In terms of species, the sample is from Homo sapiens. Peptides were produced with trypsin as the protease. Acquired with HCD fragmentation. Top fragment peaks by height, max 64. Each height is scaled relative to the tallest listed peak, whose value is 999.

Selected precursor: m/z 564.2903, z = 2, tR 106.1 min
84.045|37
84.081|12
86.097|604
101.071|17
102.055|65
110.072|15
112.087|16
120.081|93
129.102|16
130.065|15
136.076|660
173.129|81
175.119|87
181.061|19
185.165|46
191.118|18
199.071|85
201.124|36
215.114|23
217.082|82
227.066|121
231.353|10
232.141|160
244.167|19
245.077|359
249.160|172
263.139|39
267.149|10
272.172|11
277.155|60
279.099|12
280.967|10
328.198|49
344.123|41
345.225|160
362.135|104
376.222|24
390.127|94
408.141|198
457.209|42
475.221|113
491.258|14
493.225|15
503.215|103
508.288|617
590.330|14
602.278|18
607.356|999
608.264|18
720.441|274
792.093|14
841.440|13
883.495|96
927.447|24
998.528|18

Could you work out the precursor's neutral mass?
The m/z less the proton mass (1.00728), all multiplied by 2, is 1126.566 Da.

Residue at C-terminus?
Residue: arginine (R).

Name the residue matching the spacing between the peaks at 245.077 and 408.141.
The gap equals 163.064 and corresponds to tyrosine (Y), which has a residue mass of 163.063.

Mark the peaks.
607.356 (y5), 136.076 (Imm-Y), 508.288 (y4), 86.097 (Imm-L/I), 245.077 (b2), 720.441 (y6), 408.141 (b3), 249.160 (int YI-CO), 232.141 (y2), 345.225 (y3), 227.066 (b2-H2O), 503.215 (b4-H2O), 390.127 (b3-H2O), 175.119 (y1), 217.082 (a2), 102.055 (a1), 277.155 (int YI), 328.198 (y3-NH3), 263.139 (int VY), 84.045 (Imm-E-H2O), 376.222 (int YIV), 215.114 (y2-NH3), 998.528 (y8), 602.278 (b5-H2O), 112.087 (Imm-R-NH3), 491.258 (y4-NH3), 590.330 (y5-NH3), 279.099 (int DY)

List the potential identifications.
EDYIVYLGR (very high, 99%)

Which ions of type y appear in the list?
y1, y2, y3, y4, y5, y6 and y8.

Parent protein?
Urokinase-type plasminogen activator (PLAU, P00749), residues 233 to 241.

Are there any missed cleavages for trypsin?
None present.

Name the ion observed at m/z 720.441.
Identity of m/z 720.441: y6 - the last 6 residues (IVYLGR), charge 1+.